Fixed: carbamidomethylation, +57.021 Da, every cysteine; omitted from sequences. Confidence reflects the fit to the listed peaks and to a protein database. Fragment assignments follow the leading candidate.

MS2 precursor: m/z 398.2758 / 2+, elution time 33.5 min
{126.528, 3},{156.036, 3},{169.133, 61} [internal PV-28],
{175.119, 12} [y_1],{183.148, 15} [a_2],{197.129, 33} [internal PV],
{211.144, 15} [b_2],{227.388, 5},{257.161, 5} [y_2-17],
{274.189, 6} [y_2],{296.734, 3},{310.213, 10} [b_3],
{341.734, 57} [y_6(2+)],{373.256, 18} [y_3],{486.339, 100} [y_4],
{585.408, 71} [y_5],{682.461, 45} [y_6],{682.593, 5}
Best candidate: LPVLVVR
Match confidence: high, 99%
Modified residues: none
Elemental formula: C38H70N10O8
Backbone bonds with an ion: 6 of 6
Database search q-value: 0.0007
From protein: Universal stress protein G (uspG, Q8XBT3)
Residues: 136-142
Species: Escherichia coli
Measured neutral mass: 794.537 Da
Cleavage: one end was not made by the enzyme

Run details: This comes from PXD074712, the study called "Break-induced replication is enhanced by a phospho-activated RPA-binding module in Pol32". Organisms in this study: Escherichia coli and Saccharomyces cerevisiae. The sample: material: recombinant Trx-Pol32 RBM (aa 248-264) fusion protein expressed in E. coli; treatment: in vitro kinase reaction with TAP-tagged Cdc5. The proteins were cleaved with trypsin. The peptide ions were fragmented by HCD; the mass spectrometer was Orbitrap Exploris 480.